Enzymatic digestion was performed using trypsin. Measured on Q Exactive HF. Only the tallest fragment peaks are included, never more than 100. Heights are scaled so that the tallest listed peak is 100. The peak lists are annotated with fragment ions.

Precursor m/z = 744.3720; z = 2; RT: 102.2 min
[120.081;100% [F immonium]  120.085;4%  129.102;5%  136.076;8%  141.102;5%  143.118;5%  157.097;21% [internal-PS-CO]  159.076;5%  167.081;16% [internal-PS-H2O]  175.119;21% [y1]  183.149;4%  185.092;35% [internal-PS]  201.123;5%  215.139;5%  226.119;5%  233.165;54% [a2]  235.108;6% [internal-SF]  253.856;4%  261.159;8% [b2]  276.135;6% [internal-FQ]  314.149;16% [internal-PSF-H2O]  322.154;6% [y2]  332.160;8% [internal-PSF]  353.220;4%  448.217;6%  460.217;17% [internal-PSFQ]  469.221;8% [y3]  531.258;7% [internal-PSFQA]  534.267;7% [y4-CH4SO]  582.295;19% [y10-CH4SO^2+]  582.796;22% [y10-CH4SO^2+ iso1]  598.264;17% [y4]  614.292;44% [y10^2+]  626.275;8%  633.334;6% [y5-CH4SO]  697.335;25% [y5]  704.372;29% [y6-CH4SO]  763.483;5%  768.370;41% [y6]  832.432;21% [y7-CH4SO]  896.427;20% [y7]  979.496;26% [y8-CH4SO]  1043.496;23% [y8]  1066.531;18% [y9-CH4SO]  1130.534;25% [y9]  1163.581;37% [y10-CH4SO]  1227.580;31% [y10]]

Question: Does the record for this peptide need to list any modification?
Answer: Yes, the following: oxidation on M11.

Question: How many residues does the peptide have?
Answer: It has 12 residues.

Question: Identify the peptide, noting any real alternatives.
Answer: FLPSFQAVEFM[Oxidation]R [0.99]

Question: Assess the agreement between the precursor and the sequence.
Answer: A theoretical m/z of 744.3712 puts the error at +1.1 ppm.